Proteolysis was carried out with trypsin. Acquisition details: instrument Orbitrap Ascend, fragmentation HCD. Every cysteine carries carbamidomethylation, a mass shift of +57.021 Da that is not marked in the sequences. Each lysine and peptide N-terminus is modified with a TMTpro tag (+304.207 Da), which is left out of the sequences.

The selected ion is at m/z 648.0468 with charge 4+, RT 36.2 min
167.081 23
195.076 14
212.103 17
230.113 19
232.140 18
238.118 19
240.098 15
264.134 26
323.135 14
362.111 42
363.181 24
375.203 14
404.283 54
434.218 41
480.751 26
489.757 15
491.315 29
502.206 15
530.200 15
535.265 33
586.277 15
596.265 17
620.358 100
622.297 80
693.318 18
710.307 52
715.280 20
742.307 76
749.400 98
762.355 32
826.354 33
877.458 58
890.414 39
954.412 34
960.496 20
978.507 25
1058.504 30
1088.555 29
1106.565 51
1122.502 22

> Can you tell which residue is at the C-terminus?
Arginine, R.

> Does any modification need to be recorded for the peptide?
Yes, the peptide carries phosphorylation on S10 and oxidation on M16.

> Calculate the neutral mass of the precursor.
It comes to 2588.158 Da, via (m/z − 1.00728) × 4.

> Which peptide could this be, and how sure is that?
1) VSEEQTQPPS[+79.9663]PAGAGM[+15.9949]STAMGR (0.99)

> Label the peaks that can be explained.
212.103 -> QT-H2O internal; 230.113 -> QT internal; 232.140 -> y2; 362.111 -> PPS[+79.9663] internal; 363.181 -> y3; 404.283 -> b1; 434.218 -> y4; 491.315 -> b2; 530.200 -> PPS[+79.9663]PA internal; 535.265 -> y5; 596.265 -> y13-H3PO4++; 620.358 -> b3; 622.297 -> y6; 693.318 -> y15-H3PO4++; 710.307 -> y15-CH4SO++; 742.307 -> y15++; 749.400 -> b4; 762.355 -> y8-CH4SO; 826.354 -> y8; 877.458 -> b5; 890.414 -> y10-CH4SO; 954.412 -> y10; 960.496 -> b6-H2O; 978.507 -> b6; 1058.504 -> y12-CH4SO; 1088.555 -> b7-H2O; 1106.565 -> b7; 1122.502 -> y12